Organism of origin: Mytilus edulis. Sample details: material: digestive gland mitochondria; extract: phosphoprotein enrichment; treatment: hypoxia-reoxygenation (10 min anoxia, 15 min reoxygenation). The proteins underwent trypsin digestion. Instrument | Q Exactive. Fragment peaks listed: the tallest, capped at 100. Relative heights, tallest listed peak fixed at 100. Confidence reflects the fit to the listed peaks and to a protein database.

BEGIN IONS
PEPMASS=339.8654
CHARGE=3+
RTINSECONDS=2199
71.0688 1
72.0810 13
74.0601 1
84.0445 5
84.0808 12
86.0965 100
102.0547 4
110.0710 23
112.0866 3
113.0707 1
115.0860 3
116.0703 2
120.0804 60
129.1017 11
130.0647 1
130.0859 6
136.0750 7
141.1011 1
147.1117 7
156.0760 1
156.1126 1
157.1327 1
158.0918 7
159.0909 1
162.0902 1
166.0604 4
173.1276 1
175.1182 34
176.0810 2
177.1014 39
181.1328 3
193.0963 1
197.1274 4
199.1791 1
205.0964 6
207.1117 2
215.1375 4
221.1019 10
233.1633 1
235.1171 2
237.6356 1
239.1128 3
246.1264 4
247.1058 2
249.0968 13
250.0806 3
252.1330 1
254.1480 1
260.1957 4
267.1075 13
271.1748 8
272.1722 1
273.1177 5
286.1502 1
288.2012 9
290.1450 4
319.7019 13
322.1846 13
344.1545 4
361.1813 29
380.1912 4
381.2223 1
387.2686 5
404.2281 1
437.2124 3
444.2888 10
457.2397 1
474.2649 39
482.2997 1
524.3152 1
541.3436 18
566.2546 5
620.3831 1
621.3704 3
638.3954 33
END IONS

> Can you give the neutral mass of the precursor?
The neutral mass is 1016.574 Da, from (m/z − 1.00728) × 3.

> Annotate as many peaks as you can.
  175.1182 y1 +R
  288.2012 y2 +L
  387.2686 y3 +V
  444.2888 y4 +G
  541.3436 y5 +P
  271.1748 y5++
  638.3954 y6 +P
  319.7019 y6++
  380.1912 b3 +LEH
  158.0918 y1-NH3
  524.3152 y5-NH3
  621.3704 y6-NH3
  215.1375 a2
  235.1171 internal HP
  239.1128 internal EH-CO
  249.0968 internal EH-H2O
  252.1330 internal PPG
  254.1480 internal PGV
  267.1075 internal EH
  72.0810 imm(V)
  84.0445 imm(E-H2O)
  86.0965 imm(L/I)
  102.0547 imm(E)
  110.0710 imm(H)
  112.0866 imm(R-NH3)

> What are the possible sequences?
LEHPPGVLR (0.99)

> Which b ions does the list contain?
b3.

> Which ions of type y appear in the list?
y1, y2, y3, y4, y5 and y6.

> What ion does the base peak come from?
Peak at m/z 86.0965, assigned imm(L/I): the immonium ion of leucine or isoleucine.

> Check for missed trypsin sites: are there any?
Missed cleavages: none.